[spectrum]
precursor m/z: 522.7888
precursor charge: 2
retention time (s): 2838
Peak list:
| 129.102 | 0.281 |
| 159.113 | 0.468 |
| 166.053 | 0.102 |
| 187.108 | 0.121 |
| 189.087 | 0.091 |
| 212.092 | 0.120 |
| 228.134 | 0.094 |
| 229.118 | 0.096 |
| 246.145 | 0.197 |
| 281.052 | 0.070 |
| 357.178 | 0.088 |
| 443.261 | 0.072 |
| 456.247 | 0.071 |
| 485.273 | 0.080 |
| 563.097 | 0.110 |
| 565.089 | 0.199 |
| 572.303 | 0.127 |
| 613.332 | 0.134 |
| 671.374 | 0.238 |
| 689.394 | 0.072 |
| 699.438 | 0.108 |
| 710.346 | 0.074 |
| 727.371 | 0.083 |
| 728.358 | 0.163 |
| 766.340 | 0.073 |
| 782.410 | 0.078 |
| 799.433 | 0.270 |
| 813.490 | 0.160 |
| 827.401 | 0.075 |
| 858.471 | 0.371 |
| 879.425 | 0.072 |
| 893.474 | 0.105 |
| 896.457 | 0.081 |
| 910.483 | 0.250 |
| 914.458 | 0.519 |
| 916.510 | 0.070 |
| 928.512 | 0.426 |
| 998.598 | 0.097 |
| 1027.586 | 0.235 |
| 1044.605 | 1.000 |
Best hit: SVKQEVQNL
Probability: 0.98
Error: +1.8 ppm
Intensity explained: 34%
Cleavages seen: 5 of 8
Protein: Dihydropyrimidinase-related protein 3 (DPYSL3, Q14195)
Location: 147-155
Protein's organism: Homo sapiens
Residues the ladder does not order: S1-V2, K3-Q4, N8-L9
Peak identities:
  159.113 a2
  187.108 b2
  228.134 y2-H2O
  229.118 y2-NH3
  246.145 y2
  357.178 y3-NH3
  443.261 b4
  456.247 y4-NH3
  485.273 int(VKQE)
  572.303 b5
  671.374 b6
  782.410 b7-NH3
  799.433 b7
  858.471 y7
  896.457 b8-NH3

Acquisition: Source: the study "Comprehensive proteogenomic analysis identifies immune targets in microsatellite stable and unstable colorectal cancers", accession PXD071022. The sample was sourced from Homo sapiens. Sample details: material: primary tumor tissue (colon); clinical group: colorectal adenocarcinoma; extract: HLA class I peptides (W6/32 immunoprecipitation). Prep note: protease digestion skipped. Analysis was carried out on Orbitrap Ascend.